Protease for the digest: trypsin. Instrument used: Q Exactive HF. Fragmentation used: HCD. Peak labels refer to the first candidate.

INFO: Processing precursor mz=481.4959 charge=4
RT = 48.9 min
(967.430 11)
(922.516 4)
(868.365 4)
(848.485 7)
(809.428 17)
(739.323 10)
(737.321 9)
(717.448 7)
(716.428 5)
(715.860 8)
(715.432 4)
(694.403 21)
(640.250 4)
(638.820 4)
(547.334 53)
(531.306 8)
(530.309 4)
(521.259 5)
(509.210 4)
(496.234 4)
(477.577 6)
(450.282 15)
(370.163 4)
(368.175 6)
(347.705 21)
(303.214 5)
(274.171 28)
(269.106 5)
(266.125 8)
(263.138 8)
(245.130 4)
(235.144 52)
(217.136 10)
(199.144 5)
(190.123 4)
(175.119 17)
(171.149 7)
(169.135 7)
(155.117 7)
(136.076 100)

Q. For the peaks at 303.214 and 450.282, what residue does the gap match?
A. Observed difference: 147.068. Matching residue: phenylalanine (F). Residue mass: 147.068.

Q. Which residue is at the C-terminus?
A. It is arginine (R).

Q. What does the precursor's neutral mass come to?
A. It comes to 1921.954 Da, via (m/z − 1.00728) × 4.

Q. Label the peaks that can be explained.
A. 136.076 -> immonium Y; 547.334 -> y4; 235.144 -> a2; 274.171 -> y4++; 347.705 -> y5++; 694.403 -> y5; 809.428 -> y6; 175.119 -> y1; 450.282 -> y3; 263.138 -> b2; 715.860 -> y11++; 266.125 -> internal HQ; 171.149 -> internal VV-CO; 368.175 -> internal VMH; 477.577 -> y11+++; 521.259 -> y12+++; 303.214 -> y2; 269.106 -> internal MH; 199.144 -> internal VV; 530.309 -> y4-NH3; 509.210 -> internal HQNE; 496.234 -> internal VMHQ; 245.130 -> b2-H2O; 638.820 -> y10-NH3++; 922.516 -> y7

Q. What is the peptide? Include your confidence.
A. YVVMHQNELDFPFKR [confident, 99%]

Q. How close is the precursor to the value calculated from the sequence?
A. The calculated m/z equals 481.4950; accordingly, the error equals +1.9 ppm.

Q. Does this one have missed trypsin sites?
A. Missed after K14; count 1.